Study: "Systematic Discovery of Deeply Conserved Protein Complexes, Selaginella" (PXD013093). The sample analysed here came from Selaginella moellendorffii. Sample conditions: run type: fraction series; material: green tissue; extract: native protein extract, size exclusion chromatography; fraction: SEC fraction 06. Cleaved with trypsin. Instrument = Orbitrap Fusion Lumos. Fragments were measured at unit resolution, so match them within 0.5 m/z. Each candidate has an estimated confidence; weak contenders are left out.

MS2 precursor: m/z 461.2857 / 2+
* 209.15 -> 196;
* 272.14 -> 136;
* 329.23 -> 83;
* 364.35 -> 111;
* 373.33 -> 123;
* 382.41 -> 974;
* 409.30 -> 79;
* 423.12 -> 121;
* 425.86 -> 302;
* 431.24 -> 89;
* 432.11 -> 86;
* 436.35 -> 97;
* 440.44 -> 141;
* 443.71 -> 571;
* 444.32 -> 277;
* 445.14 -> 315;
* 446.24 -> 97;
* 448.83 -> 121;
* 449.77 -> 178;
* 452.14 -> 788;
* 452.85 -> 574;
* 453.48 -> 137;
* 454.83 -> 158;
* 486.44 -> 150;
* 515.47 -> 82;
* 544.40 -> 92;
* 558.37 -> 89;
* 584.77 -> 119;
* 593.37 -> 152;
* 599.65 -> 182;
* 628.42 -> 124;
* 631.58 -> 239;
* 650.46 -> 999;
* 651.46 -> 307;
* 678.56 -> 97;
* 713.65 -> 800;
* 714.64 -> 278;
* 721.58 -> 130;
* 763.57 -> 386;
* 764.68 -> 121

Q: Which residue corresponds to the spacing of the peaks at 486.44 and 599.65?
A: The separation is 113.21, consistent with leucine or isoleucine (L/I) at residue mass 113.08.

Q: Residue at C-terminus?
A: Arginine, written R.

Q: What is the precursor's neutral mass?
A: In daltons, 920.557, from (m/z − 1.00728) × 2.

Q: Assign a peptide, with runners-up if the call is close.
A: AHNLIVVR (99%)

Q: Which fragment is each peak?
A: b2 at 209.15 | y3 at 373.33 | y7^2 at 425.86 | b4 at 436.35 | prec-H2O^2 at 452.14 | y4 at 486.44 | y5 at 599.65 | y6 at 713.65 | y6 13C at 714.64

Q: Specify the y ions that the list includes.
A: y3, y4, y5, y6 and y7.